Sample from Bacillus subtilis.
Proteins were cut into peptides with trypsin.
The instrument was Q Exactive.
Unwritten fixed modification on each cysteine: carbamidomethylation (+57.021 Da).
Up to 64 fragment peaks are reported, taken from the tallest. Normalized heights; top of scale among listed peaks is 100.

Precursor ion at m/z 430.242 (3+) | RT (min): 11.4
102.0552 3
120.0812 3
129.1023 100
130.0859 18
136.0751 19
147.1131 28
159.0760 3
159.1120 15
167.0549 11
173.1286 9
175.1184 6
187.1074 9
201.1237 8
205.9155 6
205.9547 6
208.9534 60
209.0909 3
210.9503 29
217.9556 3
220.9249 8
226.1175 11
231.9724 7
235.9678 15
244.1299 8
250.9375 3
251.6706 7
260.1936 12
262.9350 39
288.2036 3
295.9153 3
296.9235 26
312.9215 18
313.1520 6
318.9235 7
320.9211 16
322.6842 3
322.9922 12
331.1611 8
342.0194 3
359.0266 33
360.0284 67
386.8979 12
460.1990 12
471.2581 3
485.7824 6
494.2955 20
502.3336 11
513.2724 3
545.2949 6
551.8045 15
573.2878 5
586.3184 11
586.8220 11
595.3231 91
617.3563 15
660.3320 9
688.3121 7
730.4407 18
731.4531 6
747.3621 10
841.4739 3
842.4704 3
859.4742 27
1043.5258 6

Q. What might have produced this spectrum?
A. VSDKEIDNKLK - very strong

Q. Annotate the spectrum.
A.
129.1023 y1-18
595.3231 y10^2+
147.1131 y1
859.4742 y7
494.2955 y8^2+
730.4407 y6
130.0859 y1-17
617.3563 y5
159.1120 a2
551.8045 y9^2+
260.1936 y2
460.1990 internal SDKE
502.3336 y4
586.8220 y10-17^2+
586.3184 y10-18^2+
187.1074 b2
331.1611 internal SDK
251.6706 y4^2+
485.7824 y8-17^2+
313.1520 internal SDK-18
471.2581 internal IDNK
842.4704 y7-17
841.4739 y7-18
102.0552 imm(E)

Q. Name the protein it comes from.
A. Foldase protein PrsA (prsA, P24327), residues 69 to 79.